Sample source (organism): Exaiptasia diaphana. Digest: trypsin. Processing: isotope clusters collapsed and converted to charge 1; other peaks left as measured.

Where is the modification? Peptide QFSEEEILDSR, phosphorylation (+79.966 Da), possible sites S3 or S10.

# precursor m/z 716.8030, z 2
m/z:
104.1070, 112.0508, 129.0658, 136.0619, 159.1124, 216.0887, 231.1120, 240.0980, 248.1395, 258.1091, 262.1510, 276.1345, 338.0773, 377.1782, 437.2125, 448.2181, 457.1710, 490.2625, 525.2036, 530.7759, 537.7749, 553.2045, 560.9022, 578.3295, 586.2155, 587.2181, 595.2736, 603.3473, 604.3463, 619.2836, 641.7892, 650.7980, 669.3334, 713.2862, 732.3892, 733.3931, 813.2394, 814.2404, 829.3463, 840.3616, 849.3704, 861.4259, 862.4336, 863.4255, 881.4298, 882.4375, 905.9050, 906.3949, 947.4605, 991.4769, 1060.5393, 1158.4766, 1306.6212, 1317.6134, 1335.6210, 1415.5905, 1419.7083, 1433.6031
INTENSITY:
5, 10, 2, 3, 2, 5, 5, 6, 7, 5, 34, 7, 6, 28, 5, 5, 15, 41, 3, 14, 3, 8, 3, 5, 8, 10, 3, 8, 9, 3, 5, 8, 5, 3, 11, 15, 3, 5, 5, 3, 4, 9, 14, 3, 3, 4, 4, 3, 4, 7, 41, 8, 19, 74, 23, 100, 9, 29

Judged by y2 at 262.1510, y3 at 377.1782 and y4 at 490.2625, the fit is to S3 and not to S10. The peptide is QFS(ph)EEEILDSR, with the modification on S3.

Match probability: 99%
What each peak is:
262.1510  y2
377.1782  y3
490.2625  y4
603.3473  y5
732.3892  y6
861.4259  y7
276.1345  b2
813.2394  b6-17
248.1395  a2